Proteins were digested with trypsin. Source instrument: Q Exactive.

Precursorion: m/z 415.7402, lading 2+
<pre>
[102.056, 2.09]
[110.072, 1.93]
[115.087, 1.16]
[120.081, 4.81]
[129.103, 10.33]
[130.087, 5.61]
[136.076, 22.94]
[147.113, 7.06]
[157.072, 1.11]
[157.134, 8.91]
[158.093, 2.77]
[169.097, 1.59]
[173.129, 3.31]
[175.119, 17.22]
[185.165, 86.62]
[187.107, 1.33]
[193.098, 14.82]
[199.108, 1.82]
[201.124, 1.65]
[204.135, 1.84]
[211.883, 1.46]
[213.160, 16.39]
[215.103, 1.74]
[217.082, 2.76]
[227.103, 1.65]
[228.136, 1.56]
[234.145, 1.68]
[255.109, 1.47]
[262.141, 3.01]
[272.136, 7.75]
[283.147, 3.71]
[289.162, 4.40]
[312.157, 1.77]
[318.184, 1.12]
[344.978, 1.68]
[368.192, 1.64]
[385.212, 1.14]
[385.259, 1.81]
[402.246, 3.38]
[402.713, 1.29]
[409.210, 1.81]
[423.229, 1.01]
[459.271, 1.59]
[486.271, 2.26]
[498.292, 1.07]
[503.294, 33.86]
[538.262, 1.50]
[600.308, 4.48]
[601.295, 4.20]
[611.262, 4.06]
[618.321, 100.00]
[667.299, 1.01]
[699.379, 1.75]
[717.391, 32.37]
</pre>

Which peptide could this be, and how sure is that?
IVDTLNR
Confidence in the match: 99%
Alternative assignments: none

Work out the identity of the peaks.
158.09 is y(1)-NH3, 175.12 is y(1), 185.17 is a(2), 187.11 is VD-CO internal, 213.16 is b(2), 215.10 is VD internal, 217.08 is DT internal, 228.14 is LN internal, 272.14 is y(2)-NH3, 289.16 is y(2), 402.25 is y(3), 486.27 is y(4)-NH3, 503.29 is y(4), 600.31 is y(5)-H2O, 601.30 is y(5)-NH3, 618.32 is y(5), 699.38 is y(6)-H2O, 717.39 is y(6)

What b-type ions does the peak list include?
b2.

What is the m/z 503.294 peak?
The signal at m/z 503.294 is annotated y(4): the last 4 residues (TLNR), charge 1+.